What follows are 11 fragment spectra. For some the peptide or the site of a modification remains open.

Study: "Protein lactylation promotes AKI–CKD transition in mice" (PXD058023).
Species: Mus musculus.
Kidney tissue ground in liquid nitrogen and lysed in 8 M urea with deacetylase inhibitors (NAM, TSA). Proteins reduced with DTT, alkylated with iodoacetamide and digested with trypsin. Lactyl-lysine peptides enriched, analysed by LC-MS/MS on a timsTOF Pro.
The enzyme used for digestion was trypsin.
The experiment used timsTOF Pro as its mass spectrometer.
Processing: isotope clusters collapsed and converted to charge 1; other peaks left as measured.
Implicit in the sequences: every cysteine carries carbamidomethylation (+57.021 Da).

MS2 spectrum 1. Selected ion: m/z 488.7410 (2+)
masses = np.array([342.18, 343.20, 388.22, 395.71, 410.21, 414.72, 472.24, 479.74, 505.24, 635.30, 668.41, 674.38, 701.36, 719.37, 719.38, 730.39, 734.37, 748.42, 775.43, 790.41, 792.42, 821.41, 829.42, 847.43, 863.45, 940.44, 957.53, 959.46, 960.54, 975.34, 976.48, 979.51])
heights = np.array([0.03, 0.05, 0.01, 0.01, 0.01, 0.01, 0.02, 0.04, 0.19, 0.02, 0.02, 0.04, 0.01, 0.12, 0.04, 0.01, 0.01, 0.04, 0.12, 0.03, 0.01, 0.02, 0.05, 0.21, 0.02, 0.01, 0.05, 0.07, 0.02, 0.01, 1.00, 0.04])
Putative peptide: EGAK(hib)YVSH - 0.90
Fragment ions:
  342.18 y3
  343.20 int(GAK(hib))
  395.71 y6++
  472.24 b4
  479.74 prec-H2O++
  505.24 y4
  635.30 b5
  701.36 y5-H2O
  719.37 y5
  734.37 b6
  790.41 y6
  829.42 y7-H2O
  847.43 y7
  976.48 prec

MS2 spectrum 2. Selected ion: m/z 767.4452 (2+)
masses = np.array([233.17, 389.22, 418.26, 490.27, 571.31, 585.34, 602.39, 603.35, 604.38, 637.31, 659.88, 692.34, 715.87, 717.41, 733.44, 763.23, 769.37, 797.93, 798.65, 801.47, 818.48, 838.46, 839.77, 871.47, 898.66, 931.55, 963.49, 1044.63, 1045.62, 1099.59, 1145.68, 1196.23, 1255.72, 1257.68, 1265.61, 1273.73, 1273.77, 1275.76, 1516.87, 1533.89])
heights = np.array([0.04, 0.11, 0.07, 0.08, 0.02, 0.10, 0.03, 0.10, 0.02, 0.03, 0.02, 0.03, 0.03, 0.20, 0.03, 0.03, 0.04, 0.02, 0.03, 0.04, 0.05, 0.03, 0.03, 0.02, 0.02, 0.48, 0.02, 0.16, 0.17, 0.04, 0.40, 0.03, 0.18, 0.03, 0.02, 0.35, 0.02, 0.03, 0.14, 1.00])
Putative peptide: FLQTIK(hib)DIASAIK - 0.90
Fragment ions:
  233.17 a2
  389.22 b3
  418.26 y4
  490.27 b4
  585.34 b5-H2O
  602.39 y6
  603.35 b5
  717.41 y7
  931.55 y8
  1044.63 y9
  1099.59 b9-NH3
  1145.68 y10
  1255.72 y11-H2O
  1257.68 b11-NH3
  1273.73 y11
  1533.89 prec

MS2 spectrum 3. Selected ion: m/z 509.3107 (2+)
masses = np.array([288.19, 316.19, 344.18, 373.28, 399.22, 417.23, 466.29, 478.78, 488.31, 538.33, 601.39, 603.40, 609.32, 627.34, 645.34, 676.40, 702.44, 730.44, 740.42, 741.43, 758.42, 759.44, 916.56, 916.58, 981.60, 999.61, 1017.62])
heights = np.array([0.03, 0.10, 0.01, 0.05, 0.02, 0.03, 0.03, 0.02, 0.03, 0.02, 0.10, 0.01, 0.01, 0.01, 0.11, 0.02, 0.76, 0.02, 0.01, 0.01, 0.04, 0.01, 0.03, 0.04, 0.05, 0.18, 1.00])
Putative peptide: TTLDK(hib)LLK - 0.90
Fragment ions:
  288.19 a3
  316.19 b3
  373.28 y3
  627.34 b5-H2O
  645.34 b5
  702.44 y5
  740.42 b6-H2O
  758.42 b6
  916.58 y7
  1017.62 prec

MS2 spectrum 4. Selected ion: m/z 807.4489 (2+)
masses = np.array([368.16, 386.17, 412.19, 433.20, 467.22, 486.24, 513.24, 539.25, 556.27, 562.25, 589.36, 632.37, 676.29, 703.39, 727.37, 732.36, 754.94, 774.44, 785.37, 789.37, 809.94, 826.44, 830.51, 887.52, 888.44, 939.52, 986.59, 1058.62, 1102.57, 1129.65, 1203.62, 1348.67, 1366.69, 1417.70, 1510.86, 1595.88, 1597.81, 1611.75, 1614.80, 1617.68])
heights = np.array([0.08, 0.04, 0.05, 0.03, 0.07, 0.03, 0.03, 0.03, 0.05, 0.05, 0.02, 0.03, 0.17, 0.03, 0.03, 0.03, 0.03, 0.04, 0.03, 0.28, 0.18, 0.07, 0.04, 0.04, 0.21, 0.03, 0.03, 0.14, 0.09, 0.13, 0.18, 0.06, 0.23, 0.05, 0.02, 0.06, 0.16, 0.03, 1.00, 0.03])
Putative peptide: EQQVADLQLK(hib)LSR - 0.40
Fragment ions:
  368.16 b3-H2O
  386.17 b3
  467.22 b4-H2O
  539.25 b5-NH3
  556.27 b5
  589.36 y4
  830.51 y6
  1058.62 y8
  1129.65 y9

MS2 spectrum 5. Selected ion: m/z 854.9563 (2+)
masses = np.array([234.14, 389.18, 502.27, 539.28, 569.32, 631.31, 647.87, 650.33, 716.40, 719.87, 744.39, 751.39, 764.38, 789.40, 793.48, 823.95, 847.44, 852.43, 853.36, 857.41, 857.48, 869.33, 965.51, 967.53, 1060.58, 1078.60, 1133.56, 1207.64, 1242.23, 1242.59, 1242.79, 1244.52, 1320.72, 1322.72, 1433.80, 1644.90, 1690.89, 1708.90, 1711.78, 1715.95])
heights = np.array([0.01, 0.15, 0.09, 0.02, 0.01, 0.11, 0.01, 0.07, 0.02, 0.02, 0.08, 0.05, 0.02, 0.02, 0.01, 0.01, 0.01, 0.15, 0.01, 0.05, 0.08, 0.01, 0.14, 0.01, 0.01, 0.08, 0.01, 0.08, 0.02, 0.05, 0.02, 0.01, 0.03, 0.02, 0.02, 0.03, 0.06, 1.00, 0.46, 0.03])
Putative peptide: M(ox)QLLEIITTDK(lac)TSK - 0.75
Fragment ions:
  234.14 y2
  389.18 b3
  502.27 b4
  631.31 b5
  650.33 y5
  716.40 a6
  744.39 b6
  751.39 y6
  793.48 b7-CH4SO
  852.43 y7
  857.48 b7
  965.51 y8
  1060.58 y9-H2O
  1078.60 y9
  1207.64 y10
  1320.72 y11
  1433.80 y12
  1708.90 prec

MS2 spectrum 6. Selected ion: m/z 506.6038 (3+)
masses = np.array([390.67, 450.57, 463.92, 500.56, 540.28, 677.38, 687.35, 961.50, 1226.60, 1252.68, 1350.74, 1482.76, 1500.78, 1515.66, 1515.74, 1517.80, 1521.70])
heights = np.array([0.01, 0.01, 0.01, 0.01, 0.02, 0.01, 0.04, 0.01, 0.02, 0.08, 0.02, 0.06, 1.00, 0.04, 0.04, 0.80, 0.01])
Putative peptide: QHTLK(hib)HFEHVR - 0.35
Fragment ions:
  540.28 y4
  687.35 y5
  961.50 b7-NH3
  1226.60 b9-H2O
  1252.68 y9
  1517.80 prec

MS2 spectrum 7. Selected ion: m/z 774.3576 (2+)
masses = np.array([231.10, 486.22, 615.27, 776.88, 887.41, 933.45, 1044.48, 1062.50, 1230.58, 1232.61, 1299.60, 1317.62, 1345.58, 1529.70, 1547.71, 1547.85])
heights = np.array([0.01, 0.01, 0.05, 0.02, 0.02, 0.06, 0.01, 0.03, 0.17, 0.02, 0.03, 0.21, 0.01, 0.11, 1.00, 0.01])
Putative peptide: TESPAEGK(hib)EQEEK - 0.35
Fragment ions:
  231.10 b2
  486.22 b5
  615.27 b6
  933.45 y7
  1044.48 y8-H2O
  1062.50 y8
  1230.58 y10
  1299.60 y11-H2O
  1317.62 y11
  1547.71 prec

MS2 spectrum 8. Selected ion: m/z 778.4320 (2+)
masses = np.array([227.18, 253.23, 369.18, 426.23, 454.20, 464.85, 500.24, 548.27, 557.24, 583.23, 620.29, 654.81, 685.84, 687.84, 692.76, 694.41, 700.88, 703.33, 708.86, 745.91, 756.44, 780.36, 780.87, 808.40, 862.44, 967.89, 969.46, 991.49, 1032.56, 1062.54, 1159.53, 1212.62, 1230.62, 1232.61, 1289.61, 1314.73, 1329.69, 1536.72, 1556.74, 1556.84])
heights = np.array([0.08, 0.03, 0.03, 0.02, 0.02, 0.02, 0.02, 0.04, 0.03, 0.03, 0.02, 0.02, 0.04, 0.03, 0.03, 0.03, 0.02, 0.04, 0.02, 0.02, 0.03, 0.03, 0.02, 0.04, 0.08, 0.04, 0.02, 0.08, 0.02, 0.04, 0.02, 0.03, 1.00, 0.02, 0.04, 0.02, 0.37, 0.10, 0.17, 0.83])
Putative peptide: LLVPAAEGEDSLKK(hib) - 0.25 or LLVPAAEGEDSLK(hib)K - 0.10
Same sequence; the site is what is uncertain.
Fragment ions (top candidate):
  227.18 b2
  369.18 int(PAAE)
  694.41 b7
  862.44 y7
  991.49 y8
  1062.54 y9
  1212.62 y11-H2O
  1230.62 y11
  1329.69 y12

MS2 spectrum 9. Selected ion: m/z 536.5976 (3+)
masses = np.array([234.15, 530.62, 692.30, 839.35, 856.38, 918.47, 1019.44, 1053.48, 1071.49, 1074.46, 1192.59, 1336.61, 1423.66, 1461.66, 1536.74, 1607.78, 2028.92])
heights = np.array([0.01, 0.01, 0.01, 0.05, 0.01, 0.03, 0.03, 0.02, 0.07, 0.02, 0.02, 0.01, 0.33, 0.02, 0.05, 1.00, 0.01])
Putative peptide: ALACHHDVDVK(hib)EK - 0.80 or ALACHHDVDVKEK(hib) - 0.05
Same sequence; the site is what is uncertain.
Fragment ions (top candidate):
  918.47 y7
  1019.44 b9
  1192.59 y9
  1423.66 y11
  1461.66 b12
  1536.74 y12
  1607.78 prec

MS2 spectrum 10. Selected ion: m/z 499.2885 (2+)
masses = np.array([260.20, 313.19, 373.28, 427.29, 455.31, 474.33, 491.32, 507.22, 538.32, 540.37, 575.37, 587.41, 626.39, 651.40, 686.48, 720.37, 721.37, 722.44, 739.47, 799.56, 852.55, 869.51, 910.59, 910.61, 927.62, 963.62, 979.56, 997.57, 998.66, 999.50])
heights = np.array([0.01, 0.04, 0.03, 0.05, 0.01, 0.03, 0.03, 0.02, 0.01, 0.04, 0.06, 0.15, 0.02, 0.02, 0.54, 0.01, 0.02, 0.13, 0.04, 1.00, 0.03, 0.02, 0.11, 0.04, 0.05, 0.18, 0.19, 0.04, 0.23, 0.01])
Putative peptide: QFFTK(hib)IK - 0.40
Fragment ions:
  260.20 y2
  474.33 y3
  507.22 b4-NH3
  575.37 y4
  720.37 b5-H2O
  722.44 y5
  869.51 y6
  997.57 prec

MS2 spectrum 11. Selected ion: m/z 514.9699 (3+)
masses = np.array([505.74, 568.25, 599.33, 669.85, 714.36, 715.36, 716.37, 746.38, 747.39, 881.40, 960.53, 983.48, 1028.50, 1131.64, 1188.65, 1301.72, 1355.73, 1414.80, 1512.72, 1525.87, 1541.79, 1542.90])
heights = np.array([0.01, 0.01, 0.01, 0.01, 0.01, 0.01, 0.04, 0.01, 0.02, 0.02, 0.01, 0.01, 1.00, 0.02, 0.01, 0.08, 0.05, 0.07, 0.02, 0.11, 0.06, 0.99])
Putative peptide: KLIEVK(hib)FSHLSR - 0.40
Fragment ions:
  599.33 y5
  960.53 y7
  1188.65 y9
  1301.72 y10
  1414.80 y11
  1542.90 prec